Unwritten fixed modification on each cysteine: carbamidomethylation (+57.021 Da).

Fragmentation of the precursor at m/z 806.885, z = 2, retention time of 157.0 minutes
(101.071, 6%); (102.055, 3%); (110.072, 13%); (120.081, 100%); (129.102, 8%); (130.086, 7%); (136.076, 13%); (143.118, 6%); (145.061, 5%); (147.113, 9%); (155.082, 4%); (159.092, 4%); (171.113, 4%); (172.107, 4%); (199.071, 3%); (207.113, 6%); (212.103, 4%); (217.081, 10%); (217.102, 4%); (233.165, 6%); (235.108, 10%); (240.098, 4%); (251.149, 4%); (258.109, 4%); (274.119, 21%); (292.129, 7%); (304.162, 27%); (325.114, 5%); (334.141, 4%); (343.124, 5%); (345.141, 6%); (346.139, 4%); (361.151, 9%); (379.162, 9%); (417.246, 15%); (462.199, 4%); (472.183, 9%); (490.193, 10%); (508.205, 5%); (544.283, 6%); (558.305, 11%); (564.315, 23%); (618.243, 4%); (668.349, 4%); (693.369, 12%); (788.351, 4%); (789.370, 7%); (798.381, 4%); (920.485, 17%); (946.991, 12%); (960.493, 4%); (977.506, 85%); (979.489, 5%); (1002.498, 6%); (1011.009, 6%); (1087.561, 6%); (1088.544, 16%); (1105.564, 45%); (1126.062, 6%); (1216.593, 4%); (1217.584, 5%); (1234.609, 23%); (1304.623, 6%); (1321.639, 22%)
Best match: GSFSEQGINEFLRE [high]
Modifications: none
Chemical formula: C70H105N19O25
Backbone bonds with an ion: 9 of 13
Protein match: Protein disulfide-isomerase A6 (PDIA6, Q15084)
Protein positions: 374-387
Neutral mass: 1611.755 Da
Order not shown by the fragments: G1-S2, I8-E10, R13-E14
Explained peaks: 304.16 [y2+] | 417.25 [y3+] | 564.32 [y4+] | 920.49 [y7+] | 977.51 [y8+] | 1105.56 [y9+] | 1234.61 [y10+] | 1321.64 [y11+] | 145.06 [b2+] | 292.13 [b3+] | 379.16 [b4+] | 508.21 [b5+] | 1087.56 [y9-H2O+] | 1088.54 [y9-NH3+] | 544.28 [y9-H2O++] | 1216.59 [y10-H2O+] | 1217.58 [y10-NH3+] | 1304.62 [y11-NH3+] | 274.12 [b3-H2O+] | 361.15 [b4-H2O+] | 490.19 [b5-H2O+] | 788.35 [b8-H2O+] | 143.12 [GI-CO internal] | 171.11 [GI internal] | 199.07 [SE-H2O internal] | 207.11 [SF-CO internal] | 217.08 [SE internal] | 235.11 [SF internal] | 240.10 [EQ-H2O internal] | 258.11 [EQ internal] | 345.14 [SEQ internal] | 101.07 [imm(Q)] | 102.06 [imm(E)] | 120.08 [imm(F)]

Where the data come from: Species: Homo sapiens. Conditions of this sample: method: Q Exactive, LC-MS/MS. These are HCD spectra.